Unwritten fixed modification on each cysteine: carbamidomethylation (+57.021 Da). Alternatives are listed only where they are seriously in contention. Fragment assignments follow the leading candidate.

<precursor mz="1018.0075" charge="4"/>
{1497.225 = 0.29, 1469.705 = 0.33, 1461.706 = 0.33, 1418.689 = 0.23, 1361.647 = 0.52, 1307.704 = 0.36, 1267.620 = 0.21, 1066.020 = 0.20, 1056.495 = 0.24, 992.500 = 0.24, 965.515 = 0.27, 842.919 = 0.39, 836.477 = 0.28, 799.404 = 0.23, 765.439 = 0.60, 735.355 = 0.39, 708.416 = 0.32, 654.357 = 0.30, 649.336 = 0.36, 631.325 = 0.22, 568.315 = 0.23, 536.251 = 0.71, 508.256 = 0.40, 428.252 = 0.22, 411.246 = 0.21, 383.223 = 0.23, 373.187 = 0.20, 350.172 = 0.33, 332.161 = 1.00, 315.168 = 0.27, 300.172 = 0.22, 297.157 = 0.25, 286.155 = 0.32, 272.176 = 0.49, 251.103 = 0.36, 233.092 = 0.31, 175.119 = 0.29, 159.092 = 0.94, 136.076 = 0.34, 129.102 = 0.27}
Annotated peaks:
  175.119 y1
  411.246 y3
  708.416 y6
  765.439 y7
  383.223 y7^2
  836.477 y8
  965.515 y9
  1469.705 y13
  735.355 y13^2
  799.404 y14^2
  842.919 y15^2
  992.500 y17^2
  1066.020 y18^2
  1267.620 y21^2
  1361.647 y23^2
  1461.706 y25^2
  1497.225 y26^2
  251.103 b2
  350.172 b3
  536.251 b4
  649.336 b5
  233.092 b2-18
  332.161 b3-18
  631.325 b5-18
  508.256 a4
  272.176 internal WI-28
  286.155 internal VW
  300.172 internal WI
  315.168 internal IGGS
  373.187 internal SVW
  136.076 imm Y
  159.092 imm W
Peptide call: YSVWIGGSILASLSTFQQM[Oxidation]WISKPEYDEAGPSIVHR, probability 0.99
Modifications: oxidation on M19
Elemental formula: C186H278N46O55S
Mass error: -2.0 ppm
Intensity explained: 85%
From protein: Actin, gamma-enteric smooth muscle (Actg2, P63268)
Observed mass: 4068.001 Da
Residues the ladder does not order: Y1-S2, G6-L10, S12-L13, S14-T15, F16-Q18, W20-I21, P24-D27, P31-I33, V34-H35

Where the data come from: The biological source of the sample is Mus musculus. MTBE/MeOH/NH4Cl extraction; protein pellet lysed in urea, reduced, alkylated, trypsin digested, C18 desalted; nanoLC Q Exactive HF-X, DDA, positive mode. Sample conditions: genotype: wild type; health: healthy. Digestion of the proteins employed trypsin. Spectra were recorded on Q Exactive HF-X using HCD fragmentation.